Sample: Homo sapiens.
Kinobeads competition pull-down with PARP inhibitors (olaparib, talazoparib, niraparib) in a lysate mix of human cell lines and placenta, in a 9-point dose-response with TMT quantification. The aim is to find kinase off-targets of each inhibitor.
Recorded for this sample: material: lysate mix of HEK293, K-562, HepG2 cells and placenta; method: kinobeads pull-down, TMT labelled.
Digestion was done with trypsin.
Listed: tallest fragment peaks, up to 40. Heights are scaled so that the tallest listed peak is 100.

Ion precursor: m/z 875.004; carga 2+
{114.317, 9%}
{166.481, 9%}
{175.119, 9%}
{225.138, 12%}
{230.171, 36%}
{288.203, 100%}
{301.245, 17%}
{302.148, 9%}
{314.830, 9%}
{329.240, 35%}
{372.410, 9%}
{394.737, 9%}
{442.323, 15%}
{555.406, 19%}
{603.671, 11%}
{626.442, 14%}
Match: (+229.16)-VLLAVSEEYLDLR
Probability: 99%
Not ruled out: none
Theoretical neutral mass: 1747.9923 Da
Share of listed intensity explained: 76%
Bonds covered: 6 of 12
Organism: Homo sapiens
Precursor neutral mass: 1747.993 Da
Stretches of unproven order: V5-D11
Assignments:
175.119 → y1
288.203 → y2
329.240 → b1
442.323 → b2
555.406 → b3
626.442 → b4
301.245 → a1
230.171 → intact tag